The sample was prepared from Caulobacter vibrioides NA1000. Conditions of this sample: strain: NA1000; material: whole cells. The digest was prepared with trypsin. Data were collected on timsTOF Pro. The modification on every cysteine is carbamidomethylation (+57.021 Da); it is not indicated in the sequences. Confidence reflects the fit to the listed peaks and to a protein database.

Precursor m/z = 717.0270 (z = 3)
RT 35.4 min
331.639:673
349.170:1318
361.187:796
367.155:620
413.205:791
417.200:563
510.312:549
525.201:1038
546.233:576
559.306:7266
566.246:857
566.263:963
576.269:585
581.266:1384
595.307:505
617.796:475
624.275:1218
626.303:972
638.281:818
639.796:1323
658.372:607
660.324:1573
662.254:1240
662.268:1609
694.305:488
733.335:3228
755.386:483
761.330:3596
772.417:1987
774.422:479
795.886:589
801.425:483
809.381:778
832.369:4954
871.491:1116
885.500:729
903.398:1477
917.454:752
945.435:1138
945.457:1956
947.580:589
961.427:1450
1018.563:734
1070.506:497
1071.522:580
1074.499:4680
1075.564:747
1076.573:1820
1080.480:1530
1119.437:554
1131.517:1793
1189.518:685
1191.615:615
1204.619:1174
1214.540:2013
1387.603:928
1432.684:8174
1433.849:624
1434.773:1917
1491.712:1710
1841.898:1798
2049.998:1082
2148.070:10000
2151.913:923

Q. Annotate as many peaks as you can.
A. y3 +SDK = 349.170, y5 +PL = 559.306, y6 +V = 658.372, y7 +N = 772.417, y8 +V = 871.491, y9 +F = 1018.563, y10 +G = 1075.564, y11 +E = 1204.619, y18 = 1841.898, y19+++ +H = 660.324, y20 +A = 2049.998, b7 = 624.275, b8 +H = 761.330, b9 +A = 832.369, b10 +L = 945.457, b11 +E = 1074.499, b12 +G = 1131.517, b12++ = 566.263, b13++ +F = 639.796, b15 +VN = 1491.712, b16++ +V = 795.886, y7-NH3 = 755.386, a8 = 733.335, a10 = 917.454, int(FVN) = 361.187, int(PLSD) = 413.205

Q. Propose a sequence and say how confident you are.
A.
  VAHGDSGHALEGFVNVPLSDK	secure